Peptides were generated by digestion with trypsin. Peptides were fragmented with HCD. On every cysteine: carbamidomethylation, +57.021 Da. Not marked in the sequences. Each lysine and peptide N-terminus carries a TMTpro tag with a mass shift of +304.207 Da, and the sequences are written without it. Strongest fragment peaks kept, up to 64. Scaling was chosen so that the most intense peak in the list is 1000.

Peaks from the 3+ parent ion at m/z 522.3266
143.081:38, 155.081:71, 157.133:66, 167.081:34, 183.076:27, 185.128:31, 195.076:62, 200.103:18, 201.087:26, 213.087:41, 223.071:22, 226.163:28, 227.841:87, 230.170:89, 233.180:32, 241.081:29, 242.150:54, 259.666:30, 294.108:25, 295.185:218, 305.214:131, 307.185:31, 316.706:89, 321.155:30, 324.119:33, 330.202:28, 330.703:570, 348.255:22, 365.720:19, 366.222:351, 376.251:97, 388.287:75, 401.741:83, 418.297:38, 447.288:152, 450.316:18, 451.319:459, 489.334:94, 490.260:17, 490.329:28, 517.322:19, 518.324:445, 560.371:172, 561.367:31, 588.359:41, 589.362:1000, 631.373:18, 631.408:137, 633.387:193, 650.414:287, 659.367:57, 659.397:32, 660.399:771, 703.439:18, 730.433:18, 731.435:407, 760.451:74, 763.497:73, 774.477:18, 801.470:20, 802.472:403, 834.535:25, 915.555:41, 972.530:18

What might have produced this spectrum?
AAAAAAALQAK
Probability correct: 99%

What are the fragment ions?
y1: 451.319
y1 2+: 226.163
y3: 650.414
y4: 763.497
y5: 834.535
b1: 376.251
b2: 447.288
b3: 518.324
b4: 589.362
b5: 660.399
b6: 731.435
b7: 802.472
b8: 915.555
y3-NH3: 633.387
a1: 348.255
a3: 490.329
a4: 561.367
a6: 703.439
a7: 774.477
internal AA: 143.081
internal AL-CO: 157.133
internal AL: 185.128
internal QA: 200.103
internal LQ: 242.150
cleaved tag: 305.214

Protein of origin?
Large ribosomal subunit protein uL4 (RPL4, P36578), residues 354 to 364.